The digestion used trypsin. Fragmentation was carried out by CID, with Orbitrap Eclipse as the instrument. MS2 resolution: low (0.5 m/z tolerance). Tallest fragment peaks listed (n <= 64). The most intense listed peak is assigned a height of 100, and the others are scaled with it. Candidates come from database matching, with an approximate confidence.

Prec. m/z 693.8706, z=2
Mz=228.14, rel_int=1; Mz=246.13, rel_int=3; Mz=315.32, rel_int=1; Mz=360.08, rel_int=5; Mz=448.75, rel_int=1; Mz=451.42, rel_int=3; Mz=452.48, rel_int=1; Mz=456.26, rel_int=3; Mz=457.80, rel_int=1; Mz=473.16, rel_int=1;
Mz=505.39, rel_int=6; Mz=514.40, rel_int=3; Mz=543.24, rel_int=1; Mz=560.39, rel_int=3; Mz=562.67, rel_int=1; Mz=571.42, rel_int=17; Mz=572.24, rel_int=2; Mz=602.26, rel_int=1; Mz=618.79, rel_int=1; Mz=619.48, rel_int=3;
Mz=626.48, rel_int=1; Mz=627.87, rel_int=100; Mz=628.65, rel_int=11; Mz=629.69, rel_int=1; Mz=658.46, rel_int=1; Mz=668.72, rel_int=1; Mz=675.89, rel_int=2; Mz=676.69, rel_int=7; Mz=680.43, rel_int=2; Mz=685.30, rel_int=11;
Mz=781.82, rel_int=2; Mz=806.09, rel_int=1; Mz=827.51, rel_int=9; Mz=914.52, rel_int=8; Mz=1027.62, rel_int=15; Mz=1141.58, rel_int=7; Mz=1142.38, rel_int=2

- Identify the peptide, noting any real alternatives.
  (tmtpro)-FNNFSLNLN
How sure: 0.99
Next best: none found

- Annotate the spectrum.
  246.13,y2
456.26,y4-NH3
560.39,y5
680.43,b3
827.51,b4
914.52,b5
1027.62,b6
1141.58,b7
1142.38,b7 M+1

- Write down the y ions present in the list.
  y2 and y5.